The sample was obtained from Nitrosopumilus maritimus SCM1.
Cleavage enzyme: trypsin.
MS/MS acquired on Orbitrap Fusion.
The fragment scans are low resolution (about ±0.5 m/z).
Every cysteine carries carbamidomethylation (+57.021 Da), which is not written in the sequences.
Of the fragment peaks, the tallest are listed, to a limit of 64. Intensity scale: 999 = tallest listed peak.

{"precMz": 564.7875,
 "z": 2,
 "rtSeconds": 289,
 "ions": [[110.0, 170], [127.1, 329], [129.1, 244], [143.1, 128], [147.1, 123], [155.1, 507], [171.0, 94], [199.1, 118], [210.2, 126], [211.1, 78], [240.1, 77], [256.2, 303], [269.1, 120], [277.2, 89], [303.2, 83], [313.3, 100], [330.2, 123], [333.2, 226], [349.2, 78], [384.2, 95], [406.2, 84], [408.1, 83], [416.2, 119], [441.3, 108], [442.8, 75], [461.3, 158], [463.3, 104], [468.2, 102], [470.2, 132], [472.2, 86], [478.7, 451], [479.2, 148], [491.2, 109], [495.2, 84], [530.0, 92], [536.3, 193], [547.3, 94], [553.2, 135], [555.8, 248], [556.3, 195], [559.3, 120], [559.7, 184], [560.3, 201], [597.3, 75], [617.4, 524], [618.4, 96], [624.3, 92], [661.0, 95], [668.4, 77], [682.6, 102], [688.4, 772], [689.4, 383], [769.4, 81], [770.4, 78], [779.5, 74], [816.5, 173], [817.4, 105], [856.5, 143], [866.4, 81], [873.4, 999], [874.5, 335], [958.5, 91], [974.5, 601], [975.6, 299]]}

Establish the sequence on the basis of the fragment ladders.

The 2+ precursor at m/z 564.7875 corresponds to a neutral mass of 1127.560 Da.

y series (read from the C-terminus; start 19.018, water plus a proton):
y1 147.1: +128.1 = K/Q
y(n) 333.2: +186.1 = possibly W, or A + D, or E + G, or S + V
y(n) 461.3: +128.1 = K/Q
y(n) 560.3: +99.0 = V
y(n) 617.4: +57.1 = G
y(n) 688.4: +71.0 = A
y(n) 816.5: +128.1 = K/Q
y(n) 873.4: +56.9 = G
y(n) 974.5: +101.1 = T
Between the last y ion and the whole peptide (MH+): 154.1 = possibly G + P

b series, reading in from the N-terminus, initial value a proton (1.007):
b2 155.1: +154.1 = possibly G + P
b3 256.2: +101.1 = T
b4 313.3: +57.1 = G
b5 441.3: +128.0 = K/Q
b(n) 668.4: +227.1 = possibly A + R, or K/Q + V, or L/I + N

From these steps alone: <gap 154.1>TG(K/Q)AGV(K/Q)<gap 186.1>(K/Q).

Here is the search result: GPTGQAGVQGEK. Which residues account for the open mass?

The gap of 154.1 is GP, calculated 154.074.
The gap of 186.1 is GE, calculated 186.064.
Calculated mass 1127.557 Da; observed 1127.560 Da.

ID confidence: very strong, 99%
Annotated peaks:
| m/z | ion |
|---|---|
| 873.4 | y9 |
| 688.4 | y7 |
| 974.5 | y10 |
| 617.4 | y6 |
| 155.1 | b2 |
| 689.4 | y7 isotope |
| 874.5 | y9 isotope |
| 127.1 | a2 |
| 256.2 | b3 |
| 975.6 | y10 isotope |
| 555.8 | precursor-18^2+ |
| 333.2 | y3 |
| 560.3 | y5 |
| 536.3 | y11^2+ |
| 816.5 | y8 |
| 461.3 | y4 |
| 856.5 | y9-17 |
| 147.1 | y1 |
| 441.3 | b5 |
| 817.4 | y8 isotope |
| 313.3 | b4 |
| 618.4 | y6 isotope |
| 495.2 | b6-17 |
| 668.4 | b8 |
| 779.5 | b9-17 |